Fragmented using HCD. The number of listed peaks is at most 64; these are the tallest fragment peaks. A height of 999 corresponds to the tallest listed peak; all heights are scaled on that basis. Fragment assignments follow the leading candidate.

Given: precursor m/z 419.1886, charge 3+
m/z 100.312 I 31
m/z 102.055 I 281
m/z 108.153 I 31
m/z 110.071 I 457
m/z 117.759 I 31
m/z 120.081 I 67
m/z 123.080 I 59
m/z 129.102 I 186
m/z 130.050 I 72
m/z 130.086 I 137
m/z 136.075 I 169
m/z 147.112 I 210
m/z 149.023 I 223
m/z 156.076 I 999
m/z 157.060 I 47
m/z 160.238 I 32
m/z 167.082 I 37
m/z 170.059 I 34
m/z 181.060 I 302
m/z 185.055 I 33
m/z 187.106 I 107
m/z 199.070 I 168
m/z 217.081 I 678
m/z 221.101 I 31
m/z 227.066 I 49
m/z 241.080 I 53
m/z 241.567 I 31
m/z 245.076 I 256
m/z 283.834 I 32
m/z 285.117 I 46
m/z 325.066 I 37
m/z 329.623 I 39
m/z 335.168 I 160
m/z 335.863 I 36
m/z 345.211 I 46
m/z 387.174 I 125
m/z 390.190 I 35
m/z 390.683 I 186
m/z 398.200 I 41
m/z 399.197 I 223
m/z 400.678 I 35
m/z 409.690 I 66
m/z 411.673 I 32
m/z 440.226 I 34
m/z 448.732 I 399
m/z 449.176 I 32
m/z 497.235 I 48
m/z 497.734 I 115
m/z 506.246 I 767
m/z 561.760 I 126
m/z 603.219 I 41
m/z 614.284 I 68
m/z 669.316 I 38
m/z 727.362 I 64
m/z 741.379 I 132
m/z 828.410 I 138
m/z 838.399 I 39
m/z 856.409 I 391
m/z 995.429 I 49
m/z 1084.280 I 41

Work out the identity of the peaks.
156.076 [y1], 285.117 [y2], 398.200 [y3], 335.168 [y5 2+], 399.197 [y6 2+], 448.732 [y7 2+], 506.246 [y8 2+], 245.076 [b2], 390.190 [y6-H2O 2+], 390.683 [y6-NH3 2+], 497.235 [y8-H2O 2+], 497.734 [y8-NH3 2+], 561.760 [y9-H2O 2+], 227.066 [b2-H2O], 217.081 [a2], 102.055 [imm(E)], 110.071 [imm(H)]

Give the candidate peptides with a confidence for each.
DEDVQRDLEH, 0.99

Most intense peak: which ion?
At m/z 156.076: y1, corresponding to the last residue (H), charge 1+.

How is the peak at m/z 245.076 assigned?
Peak m/z 245.076 -> b2: the first 2 residues (DE), charge 1+.